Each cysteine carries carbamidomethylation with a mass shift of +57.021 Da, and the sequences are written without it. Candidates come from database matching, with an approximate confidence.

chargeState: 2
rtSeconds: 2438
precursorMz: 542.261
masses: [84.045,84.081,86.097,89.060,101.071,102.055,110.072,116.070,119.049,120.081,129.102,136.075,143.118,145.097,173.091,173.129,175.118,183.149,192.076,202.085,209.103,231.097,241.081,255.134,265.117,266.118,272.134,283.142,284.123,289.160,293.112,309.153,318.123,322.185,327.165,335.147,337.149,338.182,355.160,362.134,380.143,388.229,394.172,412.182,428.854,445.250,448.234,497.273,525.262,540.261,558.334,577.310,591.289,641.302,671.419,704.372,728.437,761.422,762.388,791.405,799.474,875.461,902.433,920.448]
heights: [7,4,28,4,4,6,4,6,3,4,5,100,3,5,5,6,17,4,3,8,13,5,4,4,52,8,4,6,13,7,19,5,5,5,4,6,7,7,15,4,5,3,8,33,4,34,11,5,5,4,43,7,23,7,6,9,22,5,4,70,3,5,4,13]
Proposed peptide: EEALTM(ox)AFR
Estimated probability: 0.90
Not ruled out: -
Calculated monoisotopic mass: 1082.5066 Da
Cleavages seen: 4 of 8
Protein: Arf-GAP with SH3 domain, ANK repeat and PH domain-containing protein 1 (Asap1, Q9QWY8)
Peak assignments: imm E-H2O at 84.045, imm L/I at 86.097, a(1) at 102.055, imm F at 120.081, y(1) at 175.118, a(2) at 231.097, b(2)-H2O at 241.081, y(2) at 322.185, y(4) at 540.261, y(5)-CH4SO at 577.310, y(5) at 641.302

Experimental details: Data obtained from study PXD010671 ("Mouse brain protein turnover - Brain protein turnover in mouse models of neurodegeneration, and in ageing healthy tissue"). Sampled organism(s): Mus musculus. The sample: medium: heavy lysine (13C6-lysine) diet. The proteins had been digested by trypsin. Fragment spectra were generated by HCD and measured on Q Exactive.